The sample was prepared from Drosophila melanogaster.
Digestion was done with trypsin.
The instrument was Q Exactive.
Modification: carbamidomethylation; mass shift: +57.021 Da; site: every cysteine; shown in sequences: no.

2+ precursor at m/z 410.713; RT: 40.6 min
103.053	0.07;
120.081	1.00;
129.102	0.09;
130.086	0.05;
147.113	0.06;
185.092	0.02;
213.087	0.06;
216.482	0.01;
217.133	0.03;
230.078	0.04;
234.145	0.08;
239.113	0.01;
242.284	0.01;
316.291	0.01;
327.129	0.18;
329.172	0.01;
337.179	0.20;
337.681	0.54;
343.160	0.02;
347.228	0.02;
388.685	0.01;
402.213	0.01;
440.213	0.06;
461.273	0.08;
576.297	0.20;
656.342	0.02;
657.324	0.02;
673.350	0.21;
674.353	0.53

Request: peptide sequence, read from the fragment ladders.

The precursor ion at m/z 410.713 carries charge 2+, so its neutral mass is 819.411 Da.

y series | from C-terminus | start H2O + H+ (19.018):
y1 147.113: +128.095 = K
y2 234.145: +87.032 = S
y3 347.228: +113.083 = L/I
y4 461.273: +114.045 = N
y5 576.297: +115.024 = D
y6 673.350: +97.053 = P
Subtracting the last y ion from MH+: 147.07 = F

Assigned peptide FPDNLSK, theoretical mass 819.413 Da. Caveat: nothing in these steps tells L from I.

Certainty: confident, 99%
Explained peaks: 120.081 (immonium F); 129.102 (y1-H2O+); 130.086 (y1-NH3+); 147.113 (y1+); 185.092 (int(PD-CO)); 213.087 (int(PD)); 217.133 (a2+); 230.078 (int(DN)); 234.145 (y2+); 327.129 (int(PDN)); 337.179 (y6++); 343.160 (int(DNL)); 347.228 (y3+); 440.213 (int(PDNL)); 461.273 (y4+); 576.297 (y5+); 673.350 (y6+)